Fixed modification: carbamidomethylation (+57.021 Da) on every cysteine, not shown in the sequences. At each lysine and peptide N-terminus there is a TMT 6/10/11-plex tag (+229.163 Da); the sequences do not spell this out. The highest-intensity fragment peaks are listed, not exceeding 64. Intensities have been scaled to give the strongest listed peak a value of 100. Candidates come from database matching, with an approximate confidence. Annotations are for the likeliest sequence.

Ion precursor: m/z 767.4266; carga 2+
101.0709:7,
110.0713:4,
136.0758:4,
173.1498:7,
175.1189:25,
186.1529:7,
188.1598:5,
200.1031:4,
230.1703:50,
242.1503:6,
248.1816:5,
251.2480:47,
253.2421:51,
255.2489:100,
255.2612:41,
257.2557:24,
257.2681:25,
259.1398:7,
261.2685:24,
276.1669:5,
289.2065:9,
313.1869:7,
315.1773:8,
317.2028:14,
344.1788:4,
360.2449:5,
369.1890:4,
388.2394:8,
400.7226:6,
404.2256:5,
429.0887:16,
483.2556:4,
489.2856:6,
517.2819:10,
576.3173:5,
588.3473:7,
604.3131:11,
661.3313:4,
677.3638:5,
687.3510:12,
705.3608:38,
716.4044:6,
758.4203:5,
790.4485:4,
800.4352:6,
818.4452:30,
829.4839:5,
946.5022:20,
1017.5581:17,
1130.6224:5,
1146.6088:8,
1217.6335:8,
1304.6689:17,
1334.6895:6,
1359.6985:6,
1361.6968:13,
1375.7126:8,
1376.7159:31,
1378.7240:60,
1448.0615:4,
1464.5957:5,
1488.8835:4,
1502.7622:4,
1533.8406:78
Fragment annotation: 175.1189 (y1 +R) | 276.1669 (y2 +T) | 404.2256 (y3 +Q) | 588.3473 (y5 +AL) | 716.4044 (y6 +Q) | 829.4839 (y7 +L) | 1146.6088 (y10 +EST) | 317.2028 (b1 +S) | 388.2394 (b2 +A) | 517.2819 (b3 +E) | 604.3131 (b4 +S) | 705.3608 (b5 +T) | 818.4452 (b6 +L) | 946.5022 (b7 +Q) | 1130.6224 (b9 +AL) | 259.1398 (y2-NH3) | 687.3510 (b5-H2O) | 800.4352 (b6-H2O) | 289.2065 (a1) | 360.2449 (a2) | 489.2856 (a3) | 576.3173 (a4) | 677.3638 (a5) | 790.4485 (a6) | 758.4203 (p-H2O^2+) | 1533.8406 (p) | 313.1869 (int(LQA)) | 101.0709 (immonium Q) | 230.1703 (cleaved tag)
Candidate sequences:
* SAESTLQALQTR (confident)
Theoretical neutral mass: 1532.8361 Da
Precursor error: +1.6 ppm
Share of listed intensity explained: 41%
From protein: Myotubularin related protein 6 (A0A3Q2DPX0)
Protein positions: 531-542
Taxon: Cyprinodon variegatus
Neutral mass: 1532.839 Da
Residues the ladder does not order: A8-L9

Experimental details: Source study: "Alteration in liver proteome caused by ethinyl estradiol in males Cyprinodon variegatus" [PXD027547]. Material from Cyprinodon variegatus was analysed. Conditions of this sample: run type: fraction series; material: liver; sex: male; TMT mix: 5 ethinyl estradiol 100 ng/L pools and 5 solvent control (DMSO) pools; time: 7 days exposure. The peptides result from digestion with trypsin. The mass spectrometer was LTQ Orbitrap Elite.